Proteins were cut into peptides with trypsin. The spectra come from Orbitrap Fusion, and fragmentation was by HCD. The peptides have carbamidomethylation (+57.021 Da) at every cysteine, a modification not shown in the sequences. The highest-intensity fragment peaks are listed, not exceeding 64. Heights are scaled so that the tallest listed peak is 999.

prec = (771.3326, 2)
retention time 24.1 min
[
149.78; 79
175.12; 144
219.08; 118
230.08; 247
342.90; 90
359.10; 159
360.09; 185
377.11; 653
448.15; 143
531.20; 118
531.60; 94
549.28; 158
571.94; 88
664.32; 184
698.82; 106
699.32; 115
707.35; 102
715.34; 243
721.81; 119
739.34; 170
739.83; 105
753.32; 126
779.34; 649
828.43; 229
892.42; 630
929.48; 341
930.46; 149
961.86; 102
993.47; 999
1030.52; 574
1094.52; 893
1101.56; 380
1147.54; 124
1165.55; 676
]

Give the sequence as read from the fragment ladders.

A precursor at m/z 771.3326 with charge 2+ means a neutral mass of 1540.651 Da.

Series: y; read from: C-terminus; start: water plus a proton (19.018):
y1 175.12: +156.10 = R
y? 549.28: +374.16 = a gap of unknown composition
y? 664.32: +115.04 = D
y? 779.34: +115.02 = D
y? 892.42: +113.08 = L/I
y? 993.47: +101.05 = T
y? 1094.52: +101.05 = T
y? 1165.55: +71.03 = A
From the last y ion to the intact peptide (MH+): 376.11 = a gap of unknown composition

b ions in order from the N-terminus, measured from a proton (1.007):
b2 230.08: +229.07 = tentatively D + N, order unknown
b3 377.11: +147.03 = M(+15.99)
b4 448.15: +71.04 = A

Partial sequence: [gap 229.07]M[Oxidation]ATTLDD[gap 374.16]R. Read L as L or I.

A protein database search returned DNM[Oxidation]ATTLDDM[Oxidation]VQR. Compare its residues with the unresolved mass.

DN accounts for the 229.07 gap (calc. 229.070).
M[Oxidation]VQ accounts for the 374.16 gap (calc. 374.162).
Calculated mass 1540.650 Da; observed 1540.651 Da.

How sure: high, 99%
Peak identities: y1 175.12, internal M[Oxidation]A 219.08, b2 230.08, b3-H2O 359.10, b3-NH3 360.09, b3 377.11, b4 448.15, y4 549.28, y5 664.32, y6-CH4SO 715.34, y6 779.34, y7-CH4SO 828.43, y7 892.42, y8-CH4SO 929.48, y8 993.47, y9-CH4SO 1030.52, y9 1094.52, y10-CH4SO 1101.56, y10-H2O 1147.54, y10 1165.55